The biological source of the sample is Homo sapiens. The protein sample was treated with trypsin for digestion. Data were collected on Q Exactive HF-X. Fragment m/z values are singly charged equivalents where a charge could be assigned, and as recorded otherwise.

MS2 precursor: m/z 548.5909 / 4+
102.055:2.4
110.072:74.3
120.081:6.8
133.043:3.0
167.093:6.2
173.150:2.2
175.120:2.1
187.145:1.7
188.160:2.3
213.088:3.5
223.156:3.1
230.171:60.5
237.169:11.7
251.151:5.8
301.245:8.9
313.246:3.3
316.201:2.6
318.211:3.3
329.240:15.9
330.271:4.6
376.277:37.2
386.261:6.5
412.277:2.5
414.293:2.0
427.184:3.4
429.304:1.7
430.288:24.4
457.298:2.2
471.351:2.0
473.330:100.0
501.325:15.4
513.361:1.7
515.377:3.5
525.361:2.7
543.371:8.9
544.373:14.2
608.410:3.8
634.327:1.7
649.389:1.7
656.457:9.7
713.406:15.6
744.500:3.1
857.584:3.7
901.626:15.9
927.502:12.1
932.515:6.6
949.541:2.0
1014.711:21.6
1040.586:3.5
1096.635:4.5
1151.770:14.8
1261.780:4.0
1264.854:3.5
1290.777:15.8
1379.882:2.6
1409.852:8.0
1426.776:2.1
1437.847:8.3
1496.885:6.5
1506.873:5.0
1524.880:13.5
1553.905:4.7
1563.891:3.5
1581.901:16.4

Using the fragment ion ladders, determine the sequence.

With m/z 548.5909 and charge 4+, the precursor has a neutral mass of 2190.334 Da.

y series read C-terminus first; origin at water plus a proton (19.018):
y1 376.277: +357.259 = K(+229.16)
y2 473.330: +97.053 = P
y3 544.373: +71.043 = A
y4 901.626: +357.253 = K(+229.16)
y5 1014.711: +113.085 = L/I
y6 1151.770: +137.059 = H
y7 1264.854: +113.084 = L/I
y8 1379.882: +115.028 = D
MH+ - last y ion: 811.46 = a stretch of undetermined residues

b-ion ladder, read starting at the N-terminus, from a single proton (1.007):
b1 329.240: +328.233 = V with the terminal +229.16
b2 430.288: +101.048 = T
b3 501.325: +71.037 = A
b5 713.406: +212.081 = perhaps D + P (order unknown)
b7 927.502: +214.096 = perhaps D + V (order unknown)
b8 1040.586: +113.084 = L/I

The complement of y 1379.882 lies 99.06 from b 713.406: V

Combined: (+229.16)-VTA[gap 212.081]VDLHLK(+229.16)APK(+229.16). These steps give only the mass of each gap. L is written for L/I.

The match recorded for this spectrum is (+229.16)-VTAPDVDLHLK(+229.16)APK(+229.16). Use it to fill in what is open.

212.081 = PD (calculated 212.080)
Total: 2190.334 Da calculated, 2190.334 Da from the precursor.

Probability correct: 99%
Peak labels:
imm. H	110.072
int(PD)	213.088
int(LH-CO)	223.156
intact tag	230.171
y2^2	237.169
int(LH)	251.151
a1	301.245
b1	329.240
y1	376.277
b2-H2O	412.277
int(PDVD)	427.184
int(K(+229.16)A)	429.304
b2	430.288
int(LK(+229.16))	471.351
y2	473.330
b3	501.325
y3	544.373
int(HLK(+229.16))	608.410
b5	713.406
y4	901.626
b7	927.502
y5	1014.711
b8	1040.586
y6	1151.770
y7	1264.854
y8	1379.882